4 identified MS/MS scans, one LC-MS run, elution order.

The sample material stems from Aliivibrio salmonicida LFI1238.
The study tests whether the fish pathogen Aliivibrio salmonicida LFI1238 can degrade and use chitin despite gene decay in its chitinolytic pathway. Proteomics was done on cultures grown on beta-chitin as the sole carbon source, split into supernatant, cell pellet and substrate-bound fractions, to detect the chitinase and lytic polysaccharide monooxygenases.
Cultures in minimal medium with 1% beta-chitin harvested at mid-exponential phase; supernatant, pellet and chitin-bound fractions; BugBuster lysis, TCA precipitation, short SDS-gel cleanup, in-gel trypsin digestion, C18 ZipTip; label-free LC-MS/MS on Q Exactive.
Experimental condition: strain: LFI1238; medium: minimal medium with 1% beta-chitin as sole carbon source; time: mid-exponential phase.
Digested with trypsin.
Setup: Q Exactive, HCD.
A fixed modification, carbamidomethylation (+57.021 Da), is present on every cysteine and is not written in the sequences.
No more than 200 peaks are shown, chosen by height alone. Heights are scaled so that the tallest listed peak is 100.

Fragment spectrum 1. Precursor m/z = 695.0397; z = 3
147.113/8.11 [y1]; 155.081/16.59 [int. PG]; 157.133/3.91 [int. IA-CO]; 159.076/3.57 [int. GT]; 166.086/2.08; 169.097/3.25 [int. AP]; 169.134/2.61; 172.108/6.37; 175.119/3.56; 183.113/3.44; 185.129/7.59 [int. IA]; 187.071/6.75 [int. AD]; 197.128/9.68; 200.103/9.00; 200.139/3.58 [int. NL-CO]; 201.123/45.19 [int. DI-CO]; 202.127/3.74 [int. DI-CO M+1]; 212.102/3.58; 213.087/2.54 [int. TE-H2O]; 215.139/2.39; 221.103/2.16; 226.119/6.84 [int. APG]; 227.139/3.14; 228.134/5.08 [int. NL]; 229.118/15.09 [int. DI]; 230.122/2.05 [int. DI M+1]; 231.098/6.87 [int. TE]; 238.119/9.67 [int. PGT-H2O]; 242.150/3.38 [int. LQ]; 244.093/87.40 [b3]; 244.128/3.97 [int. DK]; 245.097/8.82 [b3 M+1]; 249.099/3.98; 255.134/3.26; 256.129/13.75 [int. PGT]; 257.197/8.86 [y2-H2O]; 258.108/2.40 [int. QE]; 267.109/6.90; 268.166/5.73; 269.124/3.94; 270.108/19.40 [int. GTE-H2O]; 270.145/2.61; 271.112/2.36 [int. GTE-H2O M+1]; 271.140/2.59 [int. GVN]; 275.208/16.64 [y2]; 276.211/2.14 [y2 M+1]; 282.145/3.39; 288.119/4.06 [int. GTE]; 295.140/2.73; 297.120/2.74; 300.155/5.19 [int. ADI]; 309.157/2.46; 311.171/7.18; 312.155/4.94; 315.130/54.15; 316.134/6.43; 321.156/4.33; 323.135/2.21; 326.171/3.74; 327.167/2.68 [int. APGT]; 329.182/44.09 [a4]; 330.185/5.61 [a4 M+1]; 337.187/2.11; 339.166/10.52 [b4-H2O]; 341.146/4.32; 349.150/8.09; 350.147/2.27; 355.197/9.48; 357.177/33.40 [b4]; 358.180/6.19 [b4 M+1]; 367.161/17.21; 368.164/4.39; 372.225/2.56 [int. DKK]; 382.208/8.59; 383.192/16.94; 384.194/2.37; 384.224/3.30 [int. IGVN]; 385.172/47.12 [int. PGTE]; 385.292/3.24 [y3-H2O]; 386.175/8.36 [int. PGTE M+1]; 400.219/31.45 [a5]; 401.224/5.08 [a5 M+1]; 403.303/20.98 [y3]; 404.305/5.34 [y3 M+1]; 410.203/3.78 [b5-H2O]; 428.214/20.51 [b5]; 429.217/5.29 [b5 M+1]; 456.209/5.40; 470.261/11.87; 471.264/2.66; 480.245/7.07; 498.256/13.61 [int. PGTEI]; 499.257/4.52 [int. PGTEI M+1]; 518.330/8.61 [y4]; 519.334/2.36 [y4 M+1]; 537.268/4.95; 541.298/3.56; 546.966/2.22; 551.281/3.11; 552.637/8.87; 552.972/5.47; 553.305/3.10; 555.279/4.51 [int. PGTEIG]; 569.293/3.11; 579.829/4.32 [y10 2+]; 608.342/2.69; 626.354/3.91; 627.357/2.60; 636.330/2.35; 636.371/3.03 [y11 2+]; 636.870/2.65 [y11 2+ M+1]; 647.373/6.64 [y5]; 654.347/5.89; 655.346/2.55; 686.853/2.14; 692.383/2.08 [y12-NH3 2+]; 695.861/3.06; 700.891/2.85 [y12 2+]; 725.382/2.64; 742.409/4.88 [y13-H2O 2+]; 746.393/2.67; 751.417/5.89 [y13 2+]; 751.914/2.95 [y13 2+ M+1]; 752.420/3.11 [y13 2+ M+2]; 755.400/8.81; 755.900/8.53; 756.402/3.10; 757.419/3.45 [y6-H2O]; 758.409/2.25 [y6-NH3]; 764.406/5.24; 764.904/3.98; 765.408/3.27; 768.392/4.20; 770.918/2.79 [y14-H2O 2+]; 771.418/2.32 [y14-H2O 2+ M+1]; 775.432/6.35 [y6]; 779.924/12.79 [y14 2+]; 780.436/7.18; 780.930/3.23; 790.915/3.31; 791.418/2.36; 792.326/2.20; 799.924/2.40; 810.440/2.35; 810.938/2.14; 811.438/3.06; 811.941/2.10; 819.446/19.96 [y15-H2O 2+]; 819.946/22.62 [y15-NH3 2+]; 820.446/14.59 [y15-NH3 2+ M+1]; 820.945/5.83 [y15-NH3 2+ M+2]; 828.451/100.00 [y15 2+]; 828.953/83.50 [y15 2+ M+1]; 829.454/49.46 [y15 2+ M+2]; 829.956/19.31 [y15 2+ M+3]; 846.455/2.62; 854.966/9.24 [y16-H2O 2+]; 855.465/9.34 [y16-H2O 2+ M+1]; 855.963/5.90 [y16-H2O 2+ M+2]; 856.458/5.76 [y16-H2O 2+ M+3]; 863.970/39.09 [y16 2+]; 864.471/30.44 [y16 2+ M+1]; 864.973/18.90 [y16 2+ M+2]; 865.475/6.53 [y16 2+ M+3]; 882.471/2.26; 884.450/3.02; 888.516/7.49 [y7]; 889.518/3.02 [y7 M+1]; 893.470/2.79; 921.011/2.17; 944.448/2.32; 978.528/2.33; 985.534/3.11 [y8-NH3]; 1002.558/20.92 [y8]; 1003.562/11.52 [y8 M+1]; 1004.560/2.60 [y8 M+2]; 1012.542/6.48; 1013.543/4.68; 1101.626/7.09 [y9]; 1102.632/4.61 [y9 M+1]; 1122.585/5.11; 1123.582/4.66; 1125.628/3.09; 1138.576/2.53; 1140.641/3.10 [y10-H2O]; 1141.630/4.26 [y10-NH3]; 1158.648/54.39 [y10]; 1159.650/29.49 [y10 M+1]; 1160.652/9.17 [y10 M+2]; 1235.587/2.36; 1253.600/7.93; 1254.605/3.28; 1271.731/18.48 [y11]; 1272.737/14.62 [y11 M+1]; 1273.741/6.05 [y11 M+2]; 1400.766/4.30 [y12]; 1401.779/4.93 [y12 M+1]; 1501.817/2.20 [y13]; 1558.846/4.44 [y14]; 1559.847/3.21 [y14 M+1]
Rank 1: GADIAPGTEIGVNLQEDKKK
How sure: 99%
Theoretical neutral mass: 2082.0957 Da
Explained intensity: 75%
Protein match: Glucose-1-phosphate adenylyltransferase (glgC, B6EQL6)
Taxon: Aliivibrio salmonicida
Measured neutral mass: 2082.097 Da
Residues the ladder does not order: G1-D3

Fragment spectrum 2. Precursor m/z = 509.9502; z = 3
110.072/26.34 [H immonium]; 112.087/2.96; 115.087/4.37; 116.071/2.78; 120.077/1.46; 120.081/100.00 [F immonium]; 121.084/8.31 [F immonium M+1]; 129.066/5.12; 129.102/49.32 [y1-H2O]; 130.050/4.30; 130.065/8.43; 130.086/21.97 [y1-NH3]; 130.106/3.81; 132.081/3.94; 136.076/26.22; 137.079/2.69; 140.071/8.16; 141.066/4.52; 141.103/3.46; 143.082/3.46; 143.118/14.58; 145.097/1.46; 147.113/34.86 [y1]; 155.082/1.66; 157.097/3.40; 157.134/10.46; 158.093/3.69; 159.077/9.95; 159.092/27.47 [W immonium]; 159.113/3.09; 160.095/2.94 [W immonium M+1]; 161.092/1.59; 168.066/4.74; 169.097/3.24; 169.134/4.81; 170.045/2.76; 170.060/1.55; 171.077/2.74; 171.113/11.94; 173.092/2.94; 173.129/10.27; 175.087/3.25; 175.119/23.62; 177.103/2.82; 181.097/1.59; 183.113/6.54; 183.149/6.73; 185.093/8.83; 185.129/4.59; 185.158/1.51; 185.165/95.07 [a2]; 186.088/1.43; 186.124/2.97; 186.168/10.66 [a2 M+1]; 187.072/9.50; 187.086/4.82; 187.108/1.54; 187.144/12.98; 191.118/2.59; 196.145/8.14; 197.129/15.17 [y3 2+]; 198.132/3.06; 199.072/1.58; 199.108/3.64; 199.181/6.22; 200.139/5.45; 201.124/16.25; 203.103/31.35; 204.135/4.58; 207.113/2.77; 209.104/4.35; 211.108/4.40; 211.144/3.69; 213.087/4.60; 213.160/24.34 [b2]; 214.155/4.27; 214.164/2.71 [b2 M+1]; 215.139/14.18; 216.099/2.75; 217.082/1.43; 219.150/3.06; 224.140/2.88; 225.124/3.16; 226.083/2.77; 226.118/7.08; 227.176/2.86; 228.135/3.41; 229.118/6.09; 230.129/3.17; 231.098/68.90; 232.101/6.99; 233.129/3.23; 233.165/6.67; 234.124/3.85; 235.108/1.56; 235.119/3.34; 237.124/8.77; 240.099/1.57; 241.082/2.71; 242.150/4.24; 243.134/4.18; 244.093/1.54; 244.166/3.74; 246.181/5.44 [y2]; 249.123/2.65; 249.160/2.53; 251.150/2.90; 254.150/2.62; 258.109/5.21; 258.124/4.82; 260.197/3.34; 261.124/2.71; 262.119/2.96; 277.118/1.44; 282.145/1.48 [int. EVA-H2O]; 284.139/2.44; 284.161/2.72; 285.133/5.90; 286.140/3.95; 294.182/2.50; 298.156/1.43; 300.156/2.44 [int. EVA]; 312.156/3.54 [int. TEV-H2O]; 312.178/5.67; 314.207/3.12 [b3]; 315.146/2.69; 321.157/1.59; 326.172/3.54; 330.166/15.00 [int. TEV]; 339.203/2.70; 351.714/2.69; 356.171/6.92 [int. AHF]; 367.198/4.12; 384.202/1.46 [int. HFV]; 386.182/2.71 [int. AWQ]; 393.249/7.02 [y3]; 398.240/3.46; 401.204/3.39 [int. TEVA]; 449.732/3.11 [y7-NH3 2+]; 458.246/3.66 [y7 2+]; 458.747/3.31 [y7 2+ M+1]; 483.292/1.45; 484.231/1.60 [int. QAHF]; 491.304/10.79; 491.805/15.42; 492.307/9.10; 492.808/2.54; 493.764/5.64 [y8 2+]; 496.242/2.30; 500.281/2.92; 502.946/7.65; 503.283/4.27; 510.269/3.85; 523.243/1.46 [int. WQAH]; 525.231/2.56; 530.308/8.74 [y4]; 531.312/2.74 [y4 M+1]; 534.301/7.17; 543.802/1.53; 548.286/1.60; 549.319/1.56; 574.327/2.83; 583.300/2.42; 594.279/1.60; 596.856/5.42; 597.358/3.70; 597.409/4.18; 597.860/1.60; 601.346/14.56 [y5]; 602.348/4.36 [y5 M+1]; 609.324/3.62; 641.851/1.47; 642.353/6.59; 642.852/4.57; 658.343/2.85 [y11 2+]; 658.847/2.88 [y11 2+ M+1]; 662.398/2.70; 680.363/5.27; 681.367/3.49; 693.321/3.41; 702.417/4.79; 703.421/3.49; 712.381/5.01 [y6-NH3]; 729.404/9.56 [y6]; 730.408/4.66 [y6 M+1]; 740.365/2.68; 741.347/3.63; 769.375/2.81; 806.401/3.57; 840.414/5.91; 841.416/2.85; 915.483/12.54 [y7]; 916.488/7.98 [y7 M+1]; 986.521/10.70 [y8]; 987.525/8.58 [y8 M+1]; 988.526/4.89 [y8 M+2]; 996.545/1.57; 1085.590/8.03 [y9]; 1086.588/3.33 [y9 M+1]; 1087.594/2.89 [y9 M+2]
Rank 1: VITEVAWQAHFVK
How sure: 99%
Theoretical neutral mass: 1526.8245 Da
Explained intensity: 43%
Protein match: Phosphoenolpyruvate carboxykinase (ATP) (pckA, B6EGP7)
Taxon: Aliivibrio salmonicida
Measured neutral mass: 1526.829 Da
Residues the ladder does not order: V1-I2

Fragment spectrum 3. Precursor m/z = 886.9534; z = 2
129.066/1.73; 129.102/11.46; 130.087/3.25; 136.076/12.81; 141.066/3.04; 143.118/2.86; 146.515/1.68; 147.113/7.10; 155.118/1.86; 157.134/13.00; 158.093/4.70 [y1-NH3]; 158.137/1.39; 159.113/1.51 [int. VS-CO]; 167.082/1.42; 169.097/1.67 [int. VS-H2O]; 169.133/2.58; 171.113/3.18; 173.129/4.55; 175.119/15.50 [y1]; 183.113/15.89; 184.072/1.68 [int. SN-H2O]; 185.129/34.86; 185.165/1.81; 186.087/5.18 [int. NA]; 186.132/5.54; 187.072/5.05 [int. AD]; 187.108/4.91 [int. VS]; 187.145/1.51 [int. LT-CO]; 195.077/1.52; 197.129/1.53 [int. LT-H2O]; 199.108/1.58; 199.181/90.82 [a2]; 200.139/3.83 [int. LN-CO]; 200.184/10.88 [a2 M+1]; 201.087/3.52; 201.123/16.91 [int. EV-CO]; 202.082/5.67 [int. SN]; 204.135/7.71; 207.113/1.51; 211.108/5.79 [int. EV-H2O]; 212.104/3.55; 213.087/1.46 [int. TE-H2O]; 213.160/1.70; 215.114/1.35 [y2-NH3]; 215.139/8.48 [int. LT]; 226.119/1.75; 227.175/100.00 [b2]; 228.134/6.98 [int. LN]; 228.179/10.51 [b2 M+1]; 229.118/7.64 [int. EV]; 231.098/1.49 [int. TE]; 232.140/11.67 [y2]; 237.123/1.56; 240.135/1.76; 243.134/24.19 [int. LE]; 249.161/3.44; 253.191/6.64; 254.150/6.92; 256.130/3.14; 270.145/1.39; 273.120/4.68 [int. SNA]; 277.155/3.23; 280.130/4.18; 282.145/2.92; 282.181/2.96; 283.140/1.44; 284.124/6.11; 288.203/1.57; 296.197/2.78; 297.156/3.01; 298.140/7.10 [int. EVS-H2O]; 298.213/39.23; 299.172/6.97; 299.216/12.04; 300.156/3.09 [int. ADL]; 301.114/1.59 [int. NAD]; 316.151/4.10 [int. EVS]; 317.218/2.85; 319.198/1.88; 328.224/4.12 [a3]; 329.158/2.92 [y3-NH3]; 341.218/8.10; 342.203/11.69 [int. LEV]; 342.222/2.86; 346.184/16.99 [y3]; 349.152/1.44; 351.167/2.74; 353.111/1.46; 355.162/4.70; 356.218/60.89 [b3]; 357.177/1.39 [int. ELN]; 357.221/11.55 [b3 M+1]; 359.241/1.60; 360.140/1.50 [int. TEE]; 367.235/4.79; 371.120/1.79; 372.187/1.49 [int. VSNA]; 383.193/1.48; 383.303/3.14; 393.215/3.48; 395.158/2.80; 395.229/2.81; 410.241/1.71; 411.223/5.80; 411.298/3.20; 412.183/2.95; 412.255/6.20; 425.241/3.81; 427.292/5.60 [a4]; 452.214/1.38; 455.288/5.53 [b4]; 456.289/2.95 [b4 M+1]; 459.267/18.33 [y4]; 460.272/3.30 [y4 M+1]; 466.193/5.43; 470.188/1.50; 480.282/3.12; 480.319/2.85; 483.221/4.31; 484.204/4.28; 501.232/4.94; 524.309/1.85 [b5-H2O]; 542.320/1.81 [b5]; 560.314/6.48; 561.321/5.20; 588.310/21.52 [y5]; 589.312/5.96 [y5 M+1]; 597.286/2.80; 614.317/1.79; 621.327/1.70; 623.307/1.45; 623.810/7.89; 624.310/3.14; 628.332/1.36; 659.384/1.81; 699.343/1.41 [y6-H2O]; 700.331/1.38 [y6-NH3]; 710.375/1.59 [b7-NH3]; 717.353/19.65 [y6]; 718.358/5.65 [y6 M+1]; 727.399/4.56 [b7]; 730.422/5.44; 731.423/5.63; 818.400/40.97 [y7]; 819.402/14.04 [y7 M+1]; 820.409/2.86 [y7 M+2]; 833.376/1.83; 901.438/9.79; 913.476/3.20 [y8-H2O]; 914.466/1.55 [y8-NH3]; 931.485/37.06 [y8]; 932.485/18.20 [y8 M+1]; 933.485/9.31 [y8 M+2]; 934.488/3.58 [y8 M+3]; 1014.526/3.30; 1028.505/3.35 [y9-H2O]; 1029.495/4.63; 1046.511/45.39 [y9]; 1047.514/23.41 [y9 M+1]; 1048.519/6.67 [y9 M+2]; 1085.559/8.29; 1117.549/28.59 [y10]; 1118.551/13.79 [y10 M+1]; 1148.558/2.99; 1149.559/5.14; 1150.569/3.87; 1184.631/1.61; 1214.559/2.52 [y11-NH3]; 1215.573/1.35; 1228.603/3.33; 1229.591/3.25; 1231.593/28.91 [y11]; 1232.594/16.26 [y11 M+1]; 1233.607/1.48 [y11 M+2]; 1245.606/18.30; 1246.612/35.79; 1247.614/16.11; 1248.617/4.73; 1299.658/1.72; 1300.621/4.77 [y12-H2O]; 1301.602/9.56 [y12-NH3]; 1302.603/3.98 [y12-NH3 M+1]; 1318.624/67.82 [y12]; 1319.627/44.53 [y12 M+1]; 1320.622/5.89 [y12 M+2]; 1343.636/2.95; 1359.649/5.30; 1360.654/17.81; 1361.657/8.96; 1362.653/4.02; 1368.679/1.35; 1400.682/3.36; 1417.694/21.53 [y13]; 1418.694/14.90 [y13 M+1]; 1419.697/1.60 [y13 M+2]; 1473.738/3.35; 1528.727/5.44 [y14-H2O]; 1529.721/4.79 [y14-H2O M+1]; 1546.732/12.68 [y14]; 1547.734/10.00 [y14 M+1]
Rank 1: ILEVSNADLTEELNGR
How sure: 99%
Theoretical neutral mass: 1771.8952 Da
Explained intensity: 65%
Protein match: Phosphoribosylformylglycinamidine cyclo-ligase (purM, B6EJU3)
Taxon: Aliivibrio salmonicida
Measured neutral mass: 1771.892 Da
Residues the ladder does not order: none

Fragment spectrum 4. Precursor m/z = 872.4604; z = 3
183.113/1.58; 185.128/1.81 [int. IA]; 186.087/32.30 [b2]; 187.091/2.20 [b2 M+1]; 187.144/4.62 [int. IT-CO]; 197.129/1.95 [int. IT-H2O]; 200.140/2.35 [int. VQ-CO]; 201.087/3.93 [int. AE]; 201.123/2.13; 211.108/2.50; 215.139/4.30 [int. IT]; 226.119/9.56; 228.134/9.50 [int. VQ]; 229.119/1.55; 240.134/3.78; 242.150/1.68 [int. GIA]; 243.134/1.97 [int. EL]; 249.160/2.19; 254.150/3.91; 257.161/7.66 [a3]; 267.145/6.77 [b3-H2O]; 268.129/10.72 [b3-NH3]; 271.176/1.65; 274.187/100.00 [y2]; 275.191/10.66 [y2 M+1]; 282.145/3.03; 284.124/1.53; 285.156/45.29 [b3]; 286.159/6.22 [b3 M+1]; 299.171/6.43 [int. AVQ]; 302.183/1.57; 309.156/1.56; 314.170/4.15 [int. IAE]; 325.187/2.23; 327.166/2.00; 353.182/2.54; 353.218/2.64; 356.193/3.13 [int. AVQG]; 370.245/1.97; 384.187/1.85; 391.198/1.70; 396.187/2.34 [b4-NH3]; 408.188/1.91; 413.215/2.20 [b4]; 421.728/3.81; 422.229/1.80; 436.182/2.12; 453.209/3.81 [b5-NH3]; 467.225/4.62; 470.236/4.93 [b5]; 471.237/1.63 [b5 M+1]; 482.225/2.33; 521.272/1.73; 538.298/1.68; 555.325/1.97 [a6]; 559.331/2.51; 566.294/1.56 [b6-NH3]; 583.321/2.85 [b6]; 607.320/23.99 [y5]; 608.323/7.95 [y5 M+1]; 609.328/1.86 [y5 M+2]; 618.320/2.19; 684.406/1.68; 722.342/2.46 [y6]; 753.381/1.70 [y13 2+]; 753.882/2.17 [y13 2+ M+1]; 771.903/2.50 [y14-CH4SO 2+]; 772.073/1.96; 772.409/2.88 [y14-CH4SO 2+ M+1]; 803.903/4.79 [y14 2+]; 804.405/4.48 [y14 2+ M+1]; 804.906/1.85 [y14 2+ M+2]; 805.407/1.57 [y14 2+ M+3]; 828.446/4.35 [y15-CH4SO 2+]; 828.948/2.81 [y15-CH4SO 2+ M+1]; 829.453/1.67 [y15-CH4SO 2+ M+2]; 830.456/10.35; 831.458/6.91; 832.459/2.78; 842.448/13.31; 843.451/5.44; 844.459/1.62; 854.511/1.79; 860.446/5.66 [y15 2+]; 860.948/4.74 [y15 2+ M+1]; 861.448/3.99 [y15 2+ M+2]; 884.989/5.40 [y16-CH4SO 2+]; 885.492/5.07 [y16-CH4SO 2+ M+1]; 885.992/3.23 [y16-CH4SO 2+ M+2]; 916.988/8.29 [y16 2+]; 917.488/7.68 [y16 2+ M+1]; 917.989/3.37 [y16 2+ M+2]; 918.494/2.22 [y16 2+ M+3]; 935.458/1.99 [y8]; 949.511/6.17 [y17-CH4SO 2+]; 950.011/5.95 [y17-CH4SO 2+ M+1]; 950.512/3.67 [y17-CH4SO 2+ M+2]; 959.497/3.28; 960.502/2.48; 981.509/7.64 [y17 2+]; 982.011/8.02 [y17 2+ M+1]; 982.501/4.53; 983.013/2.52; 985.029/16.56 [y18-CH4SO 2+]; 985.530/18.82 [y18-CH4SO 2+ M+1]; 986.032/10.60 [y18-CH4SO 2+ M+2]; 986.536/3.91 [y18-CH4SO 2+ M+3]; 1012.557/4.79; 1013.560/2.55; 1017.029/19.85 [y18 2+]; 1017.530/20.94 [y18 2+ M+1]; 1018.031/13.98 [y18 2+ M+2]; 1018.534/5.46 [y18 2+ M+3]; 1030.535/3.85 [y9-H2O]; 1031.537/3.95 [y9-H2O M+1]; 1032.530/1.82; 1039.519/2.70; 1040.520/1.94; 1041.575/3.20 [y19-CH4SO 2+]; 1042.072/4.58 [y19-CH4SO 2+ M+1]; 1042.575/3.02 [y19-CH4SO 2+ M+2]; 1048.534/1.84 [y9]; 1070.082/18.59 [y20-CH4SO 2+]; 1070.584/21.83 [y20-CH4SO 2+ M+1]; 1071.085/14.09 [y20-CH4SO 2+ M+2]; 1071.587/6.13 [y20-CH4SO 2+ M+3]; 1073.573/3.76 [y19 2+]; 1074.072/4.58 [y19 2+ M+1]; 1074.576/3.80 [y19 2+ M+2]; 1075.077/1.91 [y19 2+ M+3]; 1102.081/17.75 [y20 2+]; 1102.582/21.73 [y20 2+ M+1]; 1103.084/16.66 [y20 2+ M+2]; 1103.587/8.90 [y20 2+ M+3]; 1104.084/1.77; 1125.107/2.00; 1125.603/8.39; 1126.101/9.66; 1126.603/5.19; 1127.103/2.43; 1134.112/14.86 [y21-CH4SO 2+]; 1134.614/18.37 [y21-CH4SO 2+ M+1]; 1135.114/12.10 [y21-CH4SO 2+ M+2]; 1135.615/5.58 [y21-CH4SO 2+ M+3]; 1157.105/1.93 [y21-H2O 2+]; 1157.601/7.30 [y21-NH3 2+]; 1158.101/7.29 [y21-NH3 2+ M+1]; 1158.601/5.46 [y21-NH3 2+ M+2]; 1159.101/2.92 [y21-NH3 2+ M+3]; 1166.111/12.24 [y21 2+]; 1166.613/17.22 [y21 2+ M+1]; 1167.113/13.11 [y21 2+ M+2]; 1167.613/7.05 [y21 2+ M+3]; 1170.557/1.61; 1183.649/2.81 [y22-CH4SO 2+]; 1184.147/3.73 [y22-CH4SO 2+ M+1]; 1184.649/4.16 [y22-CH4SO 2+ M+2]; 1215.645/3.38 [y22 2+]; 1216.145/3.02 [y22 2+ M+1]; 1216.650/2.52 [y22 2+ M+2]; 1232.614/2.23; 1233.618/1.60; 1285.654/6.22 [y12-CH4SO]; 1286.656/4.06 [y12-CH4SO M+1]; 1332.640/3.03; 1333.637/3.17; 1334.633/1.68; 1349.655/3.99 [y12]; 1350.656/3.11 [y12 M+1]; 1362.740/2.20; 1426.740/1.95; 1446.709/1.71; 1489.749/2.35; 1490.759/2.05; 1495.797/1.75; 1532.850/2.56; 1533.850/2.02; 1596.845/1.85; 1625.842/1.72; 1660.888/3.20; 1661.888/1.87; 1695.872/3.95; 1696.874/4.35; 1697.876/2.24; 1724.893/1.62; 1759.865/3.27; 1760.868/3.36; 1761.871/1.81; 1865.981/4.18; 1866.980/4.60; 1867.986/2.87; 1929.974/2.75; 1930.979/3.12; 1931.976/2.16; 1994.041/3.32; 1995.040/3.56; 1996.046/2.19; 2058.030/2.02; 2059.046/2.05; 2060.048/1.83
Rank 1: NAVQGIAELITRPGM[Oxidation]INVDFADVR
How sure: 99%
Theoretical neutral mass: 2614.3537 Da
Explained intensity: 76%
Protein match: Cell division protein FtsZ (ftsZ, B6ELH1)
Taxon: Aliivibrio salmonicida
Measured neutral mass: 2614.359 Da
Residues the ladder does not order: N1-A2, P13-M15, N17-V18, F20-D22, V23-R24